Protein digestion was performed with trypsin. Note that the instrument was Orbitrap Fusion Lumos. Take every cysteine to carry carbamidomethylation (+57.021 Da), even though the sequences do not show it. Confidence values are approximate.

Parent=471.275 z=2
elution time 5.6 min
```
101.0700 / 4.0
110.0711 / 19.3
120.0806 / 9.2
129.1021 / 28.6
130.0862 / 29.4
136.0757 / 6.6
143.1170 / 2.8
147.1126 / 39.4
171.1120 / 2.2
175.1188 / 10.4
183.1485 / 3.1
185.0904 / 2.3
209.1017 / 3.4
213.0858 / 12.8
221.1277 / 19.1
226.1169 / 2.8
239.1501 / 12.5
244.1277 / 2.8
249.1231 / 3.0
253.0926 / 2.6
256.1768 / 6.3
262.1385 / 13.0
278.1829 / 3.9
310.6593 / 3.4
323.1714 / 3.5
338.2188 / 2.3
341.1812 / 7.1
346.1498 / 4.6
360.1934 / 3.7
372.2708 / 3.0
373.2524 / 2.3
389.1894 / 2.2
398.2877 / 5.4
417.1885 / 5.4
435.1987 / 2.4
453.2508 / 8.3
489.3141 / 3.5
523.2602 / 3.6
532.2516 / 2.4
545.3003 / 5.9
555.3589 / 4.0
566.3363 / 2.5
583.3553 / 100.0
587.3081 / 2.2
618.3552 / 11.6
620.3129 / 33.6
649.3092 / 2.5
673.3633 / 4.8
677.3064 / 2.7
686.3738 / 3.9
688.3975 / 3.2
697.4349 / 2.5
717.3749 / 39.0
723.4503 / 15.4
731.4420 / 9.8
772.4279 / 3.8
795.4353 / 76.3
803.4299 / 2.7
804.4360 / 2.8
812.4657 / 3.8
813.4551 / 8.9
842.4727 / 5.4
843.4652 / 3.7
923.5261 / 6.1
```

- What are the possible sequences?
  #1 VRVDLPDK (98%)

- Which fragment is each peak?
  583.3553	b5
795.4353	b7
147.1126	y1
130.0862	y1-NH3
129.1021	y1-H2O
262.1385	y2
213.0858	int PD
239.1501	b2-NH3
341.1812	y3-H2O
256.1768	b2
842.4727	y7
555.3589	a5
686.3738	y6
244.1277	y2-H2O
185.0904	int PD-CO
338.2188	b3-NH3
587.3081	y5